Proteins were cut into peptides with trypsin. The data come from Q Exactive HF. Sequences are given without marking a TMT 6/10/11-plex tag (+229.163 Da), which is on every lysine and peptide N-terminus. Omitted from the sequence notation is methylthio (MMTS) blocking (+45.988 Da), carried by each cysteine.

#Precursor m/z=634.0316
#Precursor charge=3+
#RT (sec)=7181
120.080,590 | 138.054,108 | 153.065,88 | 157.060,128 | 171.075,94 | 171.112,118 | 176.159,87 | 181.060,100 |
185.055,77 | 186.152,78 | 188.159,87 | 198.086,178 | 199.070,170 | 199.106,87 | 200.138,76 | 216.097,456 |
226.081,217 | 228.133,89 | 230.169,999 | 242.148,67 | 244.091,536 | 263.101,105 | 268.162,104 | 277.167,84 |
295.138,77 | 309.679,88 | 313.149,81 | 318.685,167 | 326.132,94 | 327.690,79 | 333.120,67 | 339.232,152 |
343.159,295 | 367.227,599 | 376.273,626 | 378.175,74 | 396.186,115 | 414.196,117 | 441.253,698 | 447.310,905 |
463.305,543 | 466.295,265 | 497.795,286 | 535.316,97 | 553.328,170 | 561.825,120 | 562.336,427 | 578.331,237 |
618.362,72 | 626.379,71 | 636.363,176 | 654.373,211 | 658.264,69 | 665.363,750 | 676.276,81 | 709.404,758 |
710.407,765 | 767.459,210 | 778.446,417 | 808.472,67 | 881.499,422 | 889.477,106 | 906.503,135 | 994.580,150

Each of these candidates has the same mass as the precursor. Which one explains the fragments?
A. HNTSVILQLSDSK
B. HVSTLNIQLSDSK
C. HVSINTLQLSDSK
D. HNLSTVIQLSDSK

B. Ion matches (b and y): 14 for A, 19 for B, 16 for C and 14 for D.

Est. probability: 99%
Labelled peaks: 230.169 -> whole tag, 665.363 -> y4, 441.253 -> b6^2, 376.273 -> y1, 367.227 -> b1, 463.305 -> y2, 881.499 -> b6, 778.446 -> y5, 497.795 -> b7^2, 466.295 -> b2, 578.331 -> y3, 654.373 -> b4, 767.459 -> b5, 636.363 -> b4-H2O, 553.328 -> b3, 318.685 -> b4-H2O^2, 339.232 -> a1, 994.580 -> b7, 906.503 -> y6, 561.825 -> b8^2, 889.477 -> y6-NH3, 268.162 -> b3-H2O^2, 535.316 -> b3-H2O, 228.133 -> internal LN, 277.167 -> b3^2, 327.690 -> b4^2, 200.138 -> internal LN-CO, 618.362 -> b9^2, 626.379 -> a4, 242.148 -> internal IQ